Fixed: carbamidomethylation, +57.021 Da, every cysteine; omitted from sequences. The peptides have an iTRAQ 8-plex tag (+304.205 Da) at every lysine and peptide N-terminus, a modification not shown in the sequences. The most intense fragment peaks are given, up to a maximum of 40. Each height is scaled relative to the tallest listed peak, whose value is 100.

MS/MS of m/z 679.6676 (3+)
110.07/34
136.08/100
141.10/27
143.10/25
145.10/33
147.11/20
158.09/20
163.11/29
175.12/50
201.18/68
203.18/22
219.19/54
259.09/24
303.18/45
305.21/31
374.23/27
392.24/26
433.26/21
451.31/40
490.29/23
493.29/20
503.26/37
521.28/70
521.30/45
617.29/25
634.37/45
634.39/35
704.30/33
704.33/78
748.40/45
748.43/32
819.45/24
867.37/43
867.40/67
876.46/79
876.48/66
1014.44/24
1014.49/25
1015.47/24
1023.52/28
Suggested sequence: SEINAGFFYSNAEQR
Confidence in the match: confident
Chemical formula: C83[13C]7H133N24[15N]O29 | Theoretical neutral mass: 2035.9906 Da | Error: -4.7 ppm | Matched intensity: 45% | Cleavages seen: 13 of 14 | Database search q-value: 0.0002 | Precursor neutral mass: 2035.981 Da | Order not fixed by the main ion series: A12-E13
Fragment ions: 175.12 -> y1, 303.18 -> y2, 503.26 -> y4, 617.29 -> y5, 704.33 -> y6, 867.40 -> y7, 1014.44 -> y8, 392.24 -> b1, 521.30 -> b2, 634.37 -> b3, 748.43 -> b4, 819.45 -> b5, 876.48 -> b6, 158.09 -> y1-17, 493.29 -> a2, 136.08 -> imm(Y)

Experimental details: Taxonomy: Arachis hypogaea. Proteomic identification and quantitation of peanut shells under different treatment conditions. Samples were iTRAQ-labelled, pooled into two multiplexed sets, and each set was separated into high-pH reversed-phase fractions analysed by LC-MS/MS. Sample conditions: run type: fraction series; material: shell; extract: high-pH reversed-phase peptide fraction; itraq channels: mixed treatment conditions. Digestion was done with trypsin. Data were collected on TripleTOF 5600.